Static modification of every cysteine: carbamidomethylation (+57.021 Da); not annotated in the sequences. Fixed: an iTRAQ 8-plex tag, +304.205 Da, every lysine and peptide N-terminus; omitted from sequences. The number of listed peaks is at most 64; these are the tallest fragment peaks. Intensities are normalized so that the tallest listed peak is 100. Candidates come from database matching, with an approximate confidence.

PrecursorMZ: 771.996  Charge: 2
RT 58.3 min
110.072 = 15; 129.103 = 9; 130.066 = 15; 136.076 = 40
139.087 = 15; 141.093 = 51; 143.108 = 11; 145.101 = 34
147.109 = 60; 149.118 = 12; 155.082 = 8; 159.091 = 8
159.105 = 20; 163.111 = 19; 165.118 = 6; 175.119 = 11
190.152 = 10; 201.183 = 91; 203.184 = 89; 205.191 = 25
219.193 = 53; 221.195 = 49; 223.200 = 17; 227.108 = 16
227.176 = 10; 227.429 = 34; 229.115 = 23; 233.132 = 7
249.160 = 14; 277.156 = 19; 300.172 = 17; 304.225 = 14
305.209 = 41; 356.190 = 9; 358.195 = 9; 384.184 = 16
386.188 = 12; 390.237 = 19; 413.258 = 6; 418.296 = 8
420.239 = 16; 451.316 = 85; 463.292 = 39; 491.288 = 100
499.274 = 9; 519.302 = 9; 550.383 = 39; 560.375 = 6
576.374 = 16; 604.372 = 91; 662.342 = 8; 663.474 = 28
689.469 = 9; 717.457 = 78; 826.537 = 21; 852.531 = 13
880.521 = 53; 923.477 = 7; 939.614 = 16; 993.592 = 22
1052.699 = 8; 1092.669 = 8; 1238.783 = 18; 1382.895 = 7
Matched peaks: {"451.316": "y1+ +K", "550.383": "y2+ +V", "663.474": "y3+ +L", "826.537": "y4+ +Y", "939.614": "y5+ +L", "1052.699": "y6+ +L", "491.288": "b1+ +W", "604.372": "b2+ +L", "717.457": "b3+ +L", "880.521": "b4+ +Y", "993.592": "b5+ +L", "1092.669": "b6+ +V", "463.292": "a1+", "576.374": "a2+", "689.469": "a3+", "227.176": "internal LL", "390.237": "internal LLY", "136.076": "Imm-Y", "159.091": "Imm-W", "305.209": "cleaved tag"}
Proposed sequence: WLLYLVK
Confidence: very high
PTMs: only the fixed ones
Calculated monoisotopic mass: 1541.9795 Da
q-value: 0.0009

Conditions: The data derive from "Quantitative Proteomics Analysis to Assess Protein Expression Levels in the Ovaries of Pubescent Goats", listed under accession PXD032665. The biological source of the sample is Capra hircus. The sample: strain: Anhui white goat; material: ovary; itraq mix: prepubertal and pubertal ovaries. The proteins underwent trypsin digestion. Run on Q Exactive HF.